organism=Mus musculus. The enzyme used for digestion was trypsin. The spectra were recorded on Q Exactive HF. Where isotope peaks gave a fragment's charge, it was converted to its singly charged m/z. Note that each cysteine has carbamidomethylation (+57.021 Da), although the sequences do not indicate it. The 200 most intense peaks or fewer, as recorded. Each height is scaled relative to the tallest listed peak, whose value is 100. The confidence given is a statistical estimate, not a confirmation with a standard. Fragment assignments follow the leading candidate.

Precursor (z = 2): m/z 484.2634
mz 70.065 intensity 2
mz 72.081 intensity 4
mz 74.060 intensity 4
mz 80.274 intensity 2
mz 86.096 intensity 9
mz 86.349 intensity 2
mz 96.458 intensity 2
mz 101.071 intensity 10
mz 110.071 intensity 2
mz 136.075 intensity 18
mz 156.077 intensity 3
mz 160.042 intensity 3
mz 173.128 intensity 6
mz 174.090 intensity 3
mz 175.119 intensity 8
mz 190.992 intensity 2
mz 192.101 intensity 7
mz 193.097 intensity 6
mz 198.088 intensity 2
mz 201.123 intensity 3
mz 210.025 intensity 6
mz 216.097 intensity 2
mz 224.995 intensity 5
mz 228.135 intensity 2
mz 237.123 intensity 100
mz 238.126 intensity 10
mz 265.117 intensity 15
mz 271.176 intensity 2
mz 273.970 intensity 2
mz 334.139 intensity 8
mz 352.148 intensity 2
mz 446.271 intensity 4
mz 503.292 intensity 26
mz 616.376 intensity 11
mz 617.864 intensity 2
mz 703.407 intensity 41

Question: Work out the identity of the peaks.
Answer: a2 at 237.123 | y7 at 703.407 | y5 at 503.292 | Imm-Y at 136.075 | b2 at 265.117 | y6 at 616.376 | a2 iso1 at 238.126 | Imm-L/I at 86.096 | y1 at 175.119 | b3-H2O at 334.139 | int. SL-CO at 173.128 | y4 at 446.271 | a1 at 74.060 | int. SL at 201.123 | y2-NH3 at 271.176 | b3 at 352.148 | int. GSA-H2O at 198.088 | int. GSA at 216.097

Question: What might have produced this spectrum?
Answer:
1. TYSLGSALR (0.99)

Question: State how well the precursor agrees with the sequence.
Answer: The calculated m/z is 484.2640, so the error is -1.2 ppm.

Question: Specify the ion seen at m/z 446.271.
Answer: The peak at m/z 446.271 belongs to y4, i.e. the last 4 residues (SALR), charge 1+.

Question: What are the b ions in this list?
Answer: b2 and b3.